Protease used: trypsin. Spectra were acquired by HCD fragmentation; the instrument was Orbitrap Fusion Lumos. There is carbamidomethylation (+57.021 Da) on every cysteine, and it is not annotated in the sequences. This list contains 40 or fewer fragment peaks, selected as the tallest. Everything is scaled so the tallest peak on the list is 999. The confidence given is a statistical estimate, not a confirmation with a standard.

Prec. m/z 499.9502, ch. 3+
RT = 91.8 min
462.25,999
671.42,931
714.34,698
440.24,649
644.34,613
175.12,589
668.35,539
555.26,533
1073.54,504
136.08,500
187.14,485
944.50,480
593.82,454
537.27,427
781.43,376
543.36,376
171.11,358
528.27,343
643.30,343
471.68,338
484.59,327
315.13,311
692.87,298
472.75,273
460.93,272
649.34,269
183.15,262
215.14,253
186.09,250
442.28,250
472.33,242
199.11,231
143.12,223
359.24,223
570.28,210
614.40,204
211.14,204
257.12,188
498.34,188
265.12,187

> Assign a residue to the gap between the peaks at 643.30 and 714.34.
The gap comes to 71.04. The residue that fits is alanine (A), residue mass 71.04.

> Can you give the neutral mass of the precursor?
The value is 1496.829 Da, the product of (m/z − 1.00728) and 3.

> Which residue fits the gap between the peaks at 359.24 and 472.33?
Measured gap 113.09 versus residue mass 113.08: a match to leucine or isoleucine (L/I).

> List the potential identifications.
HFAVMGALGAALLAR (0.99)

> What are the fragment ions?
y1 = 175.12, y3 = 359.24, y4 = 472.33, y5 = 543.36, y6 = 614.40, y7 = 671.42, b6 = 643.30, b7 = 714.34

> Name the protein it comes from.
CoA enzyme activase (Moth_1149, Q2RJC6), residues 244 to 258; the same sequence is also encoded elsewhere (other genes: 2).

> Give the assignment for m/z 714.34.
Peak m/z 714.34 -> b7: the first 7 residues (HFAVMGA), charge 1+.